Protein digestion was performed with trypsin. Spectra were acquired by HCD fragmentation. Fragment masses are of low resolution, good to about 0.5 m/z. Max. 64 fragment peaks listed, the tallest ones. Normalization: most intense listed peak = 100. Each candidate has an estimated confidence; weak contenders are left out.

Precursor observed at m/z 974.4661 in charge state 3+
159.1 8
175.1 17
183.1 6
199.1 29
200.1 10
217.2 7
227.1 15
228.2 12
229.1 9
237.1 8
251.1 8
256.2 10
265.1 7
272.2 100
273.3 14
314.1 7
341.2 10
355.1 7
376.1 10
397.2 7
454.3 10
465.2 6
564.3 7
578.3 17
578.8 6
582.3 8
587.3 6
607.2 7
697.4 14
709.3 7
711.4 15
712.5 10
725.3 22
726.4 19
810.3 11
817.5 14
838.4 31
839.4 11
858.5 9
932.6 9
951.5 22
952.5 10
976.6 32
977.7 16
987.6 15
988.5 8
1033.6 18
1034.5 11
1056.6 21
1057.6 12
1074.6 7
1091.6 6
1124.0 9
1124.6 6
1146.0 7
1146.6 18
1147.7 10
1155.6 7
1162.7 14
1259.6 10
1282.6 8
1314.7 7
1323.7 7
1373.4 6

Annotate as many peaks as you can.
y1 at 175.1, y2 at 272.2, y4^2 at 251.1, y7 at 817.5, y8 at 932.6, y9 at 1033.6, y10 at 1146.6, y11 at 1259.6, y14^2 at 810.3, b1 at 159.1, b2 at 256.2, b3 at 355.1, b4 at 454.3, b5 at 582.3, b6 at 711.4, b7 at 858.5, b8 at 987.6, b9 at 1074.6, b10^2 at 587.3, y24-18^2 at 1373.4, b5-18 at 564.3, b9-18 at 1056.6, b10-18 at 1155.6, b8+i at 988.5, y9+i at 1034.5, y10+i at 1147.7

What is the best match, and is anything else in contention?
(cam)-TPVVQEFESVELSC(cam)IITDSQTNDPR - 85%